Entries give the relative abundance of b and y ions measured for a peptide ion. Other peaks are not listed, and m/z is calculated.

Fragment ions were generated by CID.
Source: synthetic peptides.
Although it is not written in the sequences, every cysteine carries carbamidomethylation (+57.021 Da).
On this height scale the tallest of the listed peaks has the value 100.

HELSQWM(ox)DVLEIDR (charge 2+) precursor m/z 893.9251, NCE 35
* 267.1088:26.3 <b_2>
* 290.1459:10.5 <y_2>
* 380.1928:15.8 <b_3>
* 403.2299:26.3 <y_3>
* 467.2249:10.5 <b_4>
* 532.2725:36.8 <y_4>
* 595.2834:21.1 <b_5>
* 596.7870:5.3 <y_9^2>
* 645.3566:47.4 <y_5>
* 704.3323:10.5 <y_11^2>
* 744.4250:73.7 <y_6>
* 781.3628:31.6 <b_6>
* 806.8692:5.3 <b_13^2>
* 825.3956:10.5 <y_13^2>
* 859.4520:42.1 <y_7>
* 928.3982:15.8 <b_7>
* 1006.4874:42.1 <y_8>
* 1043.4250:47.4 <b_8>
* 1142.4935:26.3 <b_9>
* 1192.5667:68.4 <y_9>
* 1255.5776:31.6 <b_10>
* 1320.6252:26.3 <y_10>
* 1384.6201:26.3 <b_11>
* 1407.6573:84.2 <y_11>
* 1497.7042:15.8 <b_12>
* 1520.7413:100.0 <y_12>
* 1612.7312:31.6 <b_13>
* 1649.7839:10.5 <y_13>

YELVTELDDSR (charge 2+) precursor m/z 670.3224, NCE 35
* 262.1510:7.7 <y_2>
* 293.1132:27.5 <b_2>
* 367.6694:1.1 <y_6^2>
* 377.1779:5.5 <y_3>
* 406.1973:28.6 <b_3>
* 418.1932:1.1 <y_7^2>
* 492.2049:16.5 <y_4>
* 505.2657:28.6 <b_4>
* 524.2695:9.9 <y_9^2>
* 588.7908:12.1 <y_10^2>
* 605.2889:30.8 <y_5>
* 606.3134:16.5 <b_5>
* 734.3315:26.4 <y_6>
* 735.3560:17.6 <b_6>
* 835.3792:100.0 <y_7>
* 848.4400:9.9 <b_7>
* 934.4476:34.1 <y_8>
* 963.4670:6.6 <b_8>
* 1047.5317:42.8 <y_9>
* 1078.4939:7.7 <b_9>
* 1165.5259:3.3 <b_10>

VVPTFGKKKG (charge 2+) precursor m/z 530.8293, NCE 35
* 199.1441:2.0 <b_2>
* 431.7609:100.0 <y_8^2>
* 481.2951:2.0 <y_9^2>
* 493.3133:6.0 <b_9^2>
* 664.4141:1.0 <y_6>
* 857.5244:2.0 <b_8>
* 862.5145:14.0 <y_8>

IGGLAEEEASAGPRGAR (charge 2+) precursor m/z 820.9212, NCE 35
* 246.1561:3.0 <y_2>
* 303.1775:20.0 <y_3>
* 341.2183:4.0 <b_4>
* 386.2146:2.0 <y_8^2>
* 412.2554:6.0 <b_5>
* 421.7332:35.0 <y_9^2>
* 459.2786:4.0 <y_4>
* 486.2545:50.0 <y_10^2>
* 541.2980:28.0 <b_6>
* 550.7758:100.0 <y_11^2>
* 556.3314:10.0 <y_5>
* 613.3528:19.0 <y_6>
* 615.2971:25.0 <y_12^2>
* 650.8157:35.0 <y_13^2>
* 670.3406:11.0 <b_7>
* 684.3900:17.0 <y_7>
* 698.3468:7.0 <b_15^2>
* 707.3577:18.0 <y_14^2>
* 733.8654:8.0 <b_16^2>
* 735.8684:82.0 <y_15^2>
* 764.3792:59.0 <y_16^2>
* 771.4220:32.0 <y_8>
* 799.3832:41.0 <b_8>
* 842.4591:69.0 <y_9>
* 870.4203:9.0 <b_9>
* 957.4524:4.0 <b_10>
* 971.5017:32.0 <y_10>
* 1028.4895:5.0 <b_11>
* 1085.5110:4.0 <b_12>
* 1100.5443:17.0 <y_11>
* 1229.5869:7.0 <y_12>
* 1300.6240:5.0 <y_13>
* 1338.6648:26.0 <b_14>
* 1395.6863:9.0 <b_15>
* 1413.7081:2.0 <y_14>
* 1466.7234:43.0 <b_16>
* 1527.7510:1.0 <y_16>

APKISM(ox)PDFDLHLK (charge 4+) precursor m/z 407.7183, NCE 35
* 147.1128:2.0 <y_1>
* 169.0972:3.0 <b_2>
* 199.1315:2.0 <y_3^2>
* 255.6736:37.0 <y_4^2>
* 260.1969:2.0 <y_2>
* 322.6754:19.0 <b_6^2>
* 328.8431:21.0 <y_8^3>
* 377.8549:3.0 <y_9^3>
* 386.7213:15.0 <y_6^2>
* 397.2558:4.0 <y_3>
* 428.7153:4.0 <b_8^2>
* 444.2347:3.0 <y_7^2>
* 487.2586:25.0 <y_12^3>
* 492.7611:99.0 <y_8^2>
* 494.5868:1.0 <b_13^3>
* 497.3082:3.0 <b_5>
* 502.2495:2.0 <b_9^2>
* 510.3398:4.0 <y_4>
* 519.6096:100.0 <y_13^3>
* 559.7630:22.0 <b_10^2>
* 609.7948:1.0 <y_10^2>
* 625.3668:2.0 <y_5>
* 644.3436:7.0 <b_6>
* 666.3369:3.0 <y_11^2>
* 772.4352:4.0 <y_6>

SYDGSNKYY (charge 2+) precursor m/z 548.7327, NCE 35
* 182.0812:32.0 <y_1>
* 251.1026:18.0 <b_2>
* 345.1445:20.0 <y_2>
* 366.1296:10.0 <b_3>
* 376.6641:4.0 <b_7^2>
* 423.1510:3.0 <b_4>
* 423.6851:5.0 <y_7^2>
* 458.1958:22.0 <b_8^2>
* 473.2395:11.0 <y_3>
* 505.2167:8.0 <y_8^2>
* 510.1831:11.0 <b_5>
* 587.2824:6.0 <y_4>
* 624.2260:3.0 <b_6>
* 674.3144:3.0 <y_5>
* 731.3359:20.0 <y_6>
* 752.3210:20.0 <b_7>
* 846.3629:65.0 <y_7>
* 915.3843:100.0 <b_8>

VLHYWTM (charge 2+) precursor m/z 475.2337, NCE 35
* 150.0583:32.0 <y_1>
* 213.1598:3.0 <b_2>
* 251.1060:29.0 <y_2>
* 257.1446:3.0 <b_4^2>
* 350.2187:12.0 <b_3>
* 400.7081:22.0 <b_6^2>
* 437.1853:4.0 <y_3>
* 513.2820:7.0 <b_4>
* 600.2487:7.0 <y_4>
* 699.3613:41.0 <b_5>
* 737.3076:3.0 <y_5>
* 800.4090:100.0 <b_6>

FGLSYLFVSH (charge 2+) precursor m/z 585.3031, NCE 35
* 205.0972:11.0 <b_2>
* 243.1088:11.0 <y_2>
* 318.1812:12.0 <b_3>
* 342.1772:17.0 <y_3>
* 383.2001:2.0 <y_6^2>
* 405.2133:11.0 <b_4>
* 426.7162:1.0 <y_7^2>
* 483.2582:12.0 <y_8^2>
* 489.2456:54.0 <y_4>
* 511.7689:5.0 <y_9^2>
* 568.2766:19.0 <b_5>
* 602.3297:52.0 <y_5>
* 681.3607:18.0 <b_6>
* 765.3930:65.0 <y_6>
* 828.4291:8.0 <b_7>
* 852.4250:100.0 <y_7>
* 927.4974:6.0 <b_8>
* 965.5091:18.0 <y_8>
* 1014.5295:2.0 <b_9>
* 1022.5306:11.0 <y_9>

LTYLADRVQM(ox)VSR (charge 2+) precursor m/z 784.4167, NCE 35
* 262.1510:4.2 <y_2>
* 361.2194:4.2 <y_3>
* 378.2024:5.3 <b_3>
* 446.2451:100.0 <y_7^2>
* 491.2864:4.2 <b_4>
* 508.2548:3.2 <y_4>
* 530.7929:3.2 <b_9^2>
* 539.2771:3.2 <y_9^2>
* 562.3235:2.1 <b_5>
* 595.8192:2.1 <y_10^2>
* 604.3106:5.3 <b_10^2>
* 636.3134:9.5 <y_5>
* 653.8448:3.2 <b_11^2>
* 677.3505:18.9 <b_6>
* 697.3608:9.5 <b_12^2>
* 727.8746:5.3 <y_12^2>
* 735.3818:14.7 <y_6>
* 833.4516:8.4 <b_7>
* 891.4829:10.5 <y_7>
* 932.5200:9.5 <b_8>
* 1006.5098:2.1 <y_8>
* 1060.5786:30.5 <b_9>
* 1207.6140:6.3 <b_10>
* 1306.6824:6.3 <b_11>
* 1393.7144:11.6 <b_12>

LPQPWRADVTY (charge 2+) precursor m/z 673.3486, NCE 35
* 211.1441:3.0 <b_2>
* 283.1288:22.0 <y_2>
* 339.2027:10.0 <b_3>
* 382.1973:2.0 <y_3>
* 482.7536:16.0 <b_8^2>
* 504.2509:4.0 <y_8^2>
* 532.2878:16.0 <b_9^2>
* 568.2613:5.0 <y_5>
* 582.8116:43.0 <b_10^2>
* 616.8066:75.0 <y_10^2>
* 622.3348:3.0 <b_5>
* 724.3624:6.0 <y_6>
* 778.4359:5.0 <b_6>
* 849.4730:3.0 <b_7>
* 910.4418:4.0 <y_7>
* 964.4999:10.0 <b_8>
* 1007.4945:100.0 <y_8>
* 1063.5684:31.0 <b_9>
* 1135.5531:12.0 <y_9>
* 1164.6160:4.0 <b_10>

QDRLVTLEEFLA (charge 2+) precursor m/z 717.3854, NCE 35
* 350.2074:2.0 <y_3>
* 478.2640:2.0 <b_8^2>
* 479.2500:3.0 <y_4>
* 513.2780:1.0 <b_4>
* 542.7853:11.0 <b_9^2>
* 595.8426:2.0 <y_10^2>
* 608.2926:11.0 <y_5>
* 612.3464:12.0 <b_5>
* 616.3195:90.0 <b_10^2>
* 653.3561:5.0 <y_11^2>
* 672.8615:100.0 <b_11^2>
* 822.4244:6.0 <y_7>
* 826.4781:12.0 <b_7>
* 921.4928:1.0 <y_8>
* 955.5208:11.0 <b_8>
* 1084.5634:10.0 <b_9>
* 1190.6780:2.0 <y_10>
* 1231.6317:12.0 <b_10>